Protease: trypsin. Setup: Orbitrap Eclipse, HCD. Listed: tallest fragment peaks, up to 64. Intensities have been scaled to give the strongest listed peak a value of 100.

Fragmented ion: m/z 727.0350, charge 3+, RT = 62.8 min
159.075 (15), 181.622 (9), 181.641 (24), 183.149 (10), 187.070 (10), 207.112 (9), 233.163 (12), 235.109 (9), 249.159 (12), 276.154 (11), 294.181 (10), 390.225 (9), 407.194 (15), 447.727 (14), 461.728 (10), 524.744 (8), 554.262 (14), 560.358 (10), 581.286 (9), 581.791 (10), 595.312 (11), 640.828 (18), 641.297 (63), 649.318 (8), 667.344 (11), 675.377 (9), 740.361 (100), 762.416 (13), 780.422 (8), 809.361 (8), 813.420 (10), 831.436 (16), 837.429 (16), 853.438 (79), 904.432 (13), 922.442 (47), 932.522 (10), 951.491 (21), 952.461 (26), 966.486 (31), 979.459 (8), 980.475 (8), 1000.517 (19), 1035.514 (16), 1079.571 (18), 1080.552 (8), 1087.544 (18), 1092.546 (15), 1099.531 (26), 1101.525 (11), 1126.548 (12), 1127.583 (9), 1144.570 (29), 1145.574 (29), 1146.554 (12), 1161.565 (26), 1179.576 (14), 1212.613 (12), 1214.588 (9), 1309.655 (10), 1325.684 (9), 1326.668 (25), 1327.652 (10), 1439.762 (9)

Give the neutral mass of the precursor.
By the relation M = (m/z − 1.00728) × 3, M is 2178.083 Da.

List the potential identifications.
LPLHVDSC[+57.0215]LGSFIVSFMEK
How sure: secure

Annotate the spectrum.
a2: 183.15
SF-CO internal: 207.11
SF internal: 235.11
y2: 276.15
y3: 407.19
b8++: 461.73
y4: 554.26
b5: 560.36
b11-H2O++: 581.29
b11-H2O++ iso1: 581.79
y5: 641.30
b6: 675.38
y6: 740.36
b7: 762.42
b15++: 813.42
y7: 853.44
b8-H2O: 904.43
b8: 922.44
b17++: 952.46
y8: 1000.52
b9: 1035.51
y9: 1087.54
b10: 1092.55
y10-H2O: 1126.55
y10: 1144.57
y10 iso1: 1145.57
b11-H2O: 1161.57
b11: 1179.58
b12: 1326.67
b13: 1439.76

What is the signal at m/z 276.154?
m/z 276.154 is identified as y2, representing the last 2 residues (EK), charge 1+.